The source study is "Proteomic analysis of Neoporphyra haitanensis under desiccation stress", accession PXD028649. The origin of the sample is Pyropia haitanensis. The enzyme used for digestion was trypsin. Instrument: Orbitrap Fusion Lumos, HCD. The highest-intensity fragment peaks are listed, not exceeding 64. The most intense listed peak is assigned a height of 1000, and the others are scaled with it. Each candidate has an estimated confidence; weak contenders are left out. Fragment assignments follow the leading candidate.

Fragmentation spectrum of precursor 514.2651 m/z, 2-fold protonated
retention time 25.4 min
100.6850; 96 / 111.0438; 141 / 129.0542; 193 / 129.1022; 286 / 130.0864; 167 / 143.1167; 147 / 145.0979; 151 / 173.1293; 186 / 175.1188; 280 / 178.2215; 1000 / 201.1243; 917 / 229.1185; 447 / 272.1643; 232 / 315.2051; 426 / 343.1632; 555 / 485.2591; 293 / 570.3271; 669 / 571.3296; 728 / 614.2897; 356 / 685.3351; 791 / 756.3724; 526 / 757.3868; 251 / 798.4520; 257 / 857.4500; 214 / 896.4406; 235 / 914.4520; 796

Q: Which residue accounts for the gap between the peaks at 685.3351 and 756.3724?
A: The residue matching the gap of 71.0373 is alanine (A), residue mass 71.0371.

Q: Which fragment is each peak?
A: 143.1167 (a2) | 175.1188 (y1) | 272.1643 (b3) | 343.1632 (y5(2+)) | 485.2591 (y3) | 614.2897 (y4) | 685.3351 (y5) | 756.3724 (y6) | 896.4406 (y8-H2O) | 914.4520 (y8)

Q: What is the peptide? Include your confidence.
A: LGTAAEFYR
Probability correct: 99%

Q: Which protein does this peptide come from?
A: Uncharacterized protein (I4F81_010459, A0ACC3CCR1, Pyropia yezoensis), residues 178 to 186.